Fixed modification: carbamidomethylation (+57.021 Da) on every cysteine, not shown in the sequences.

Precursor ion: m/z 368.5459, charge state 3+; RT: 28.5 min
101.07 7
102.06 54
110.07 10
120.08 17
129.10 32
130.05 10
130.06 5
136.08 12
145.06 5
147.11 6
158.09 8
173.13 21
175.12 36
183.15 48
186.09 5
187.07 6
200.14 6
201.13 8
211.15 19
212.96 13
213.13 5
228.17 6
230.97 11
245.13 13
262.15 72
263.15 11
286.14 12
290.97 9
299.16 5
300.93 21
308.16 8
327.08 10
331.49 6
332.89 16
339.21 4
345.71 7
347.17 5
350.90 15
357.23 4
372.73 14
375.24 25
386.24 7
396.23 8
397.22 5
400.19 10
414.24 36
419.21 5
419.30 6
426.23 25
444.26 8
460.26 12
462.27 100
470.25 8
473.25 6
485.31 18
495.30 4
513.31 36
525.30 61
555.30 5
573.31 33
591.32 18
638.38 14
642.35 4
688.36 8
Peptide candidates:
1. KVGEVESISR (confidence 99%)
Mods: none
Molecular formula: C46H82N14O17
Theoretical neutral mass: 1102.5982 Da
Explained intensity: 53%
Cleavages seen: 7 of 9
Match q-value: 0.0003
Residues the ladder does not order: K1-V2, G3-E4
Peak identities: y4 at 462.27 | y2 at 262.15 | immonium E at 102.06 | y1 at 175.12 | b4 at 414.24 | b5 at 513.31 | y5-H2O at 573.31 | y3 at 375.24 | int(SI-CO) at 173.13 | b2-NH3 at 211.15 | y5 at 591.32 | a5 at 485.31 | y2-NH3 at 245.13 | int(VGE) at 286.14 | y1-NH3 at 158.09 | int(SI) at 201.13 | b4-H2O at 396.23 | y4-H2O at 444.26 | a4 at 386.24 | int(GE) at 187.07 | b2 at 228.17 | b4-NH3 at 397.22 | b5-H2O at 495.30 | b6 at 642.35

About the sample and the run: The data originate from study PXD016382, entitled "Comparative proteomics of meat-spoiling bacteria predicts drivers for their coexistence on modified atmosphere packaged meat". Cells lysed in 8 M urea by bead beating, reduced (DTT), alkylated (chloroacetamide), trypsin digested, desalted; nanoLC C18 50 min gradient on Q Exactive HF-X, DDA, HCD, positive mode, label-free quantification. Sample conditions: material: bacterial cells; medium: meat simulation medium; time: exponential growth phase. Cleaved with trypsin. Recorded with HCD fragmentation (instrument: Q Exactive HF-X).